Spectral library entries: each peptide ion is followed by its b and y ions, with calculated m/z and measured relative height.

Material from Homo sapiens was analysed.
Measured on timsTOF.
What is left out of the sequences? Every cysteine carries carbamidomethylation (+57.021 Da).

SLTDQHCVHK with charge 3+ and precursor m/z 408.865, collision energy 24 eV
284.1717   20 y2+
404.6978   32 y6++
462.2112   30 y7++
512.7351   100 y8++
539.7404   26 b9++
543.2708   20 y4+
569.2771   36 y9++
680.3297   20 y5+
808.3882   23 y6+
923.4152   14 y7+

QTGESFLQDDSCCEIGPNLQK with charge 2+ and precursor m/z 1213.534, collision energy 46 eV
503.2096   87 b5+
656.3726   100 y6+
769.4567   94 y7+
891.4207   57 b8+
1218.5605   49 y10+
1420.6195   78 y12+
1535.6465   82 y13+

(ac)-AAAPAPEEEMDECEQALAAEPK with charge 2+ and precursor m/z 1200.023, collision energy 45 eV
256.1292   80 b3+
353.1819   40 b4+
373.2082   100 y3+
424.2191   88 b5+
515.2824   94 y5+
699.4036   40 y7+
908.3996   71 b9+
1039.4401   42 b10+
1154.4670   85 b11+
1245.5780   61 y11+
1360.6050   24 y12+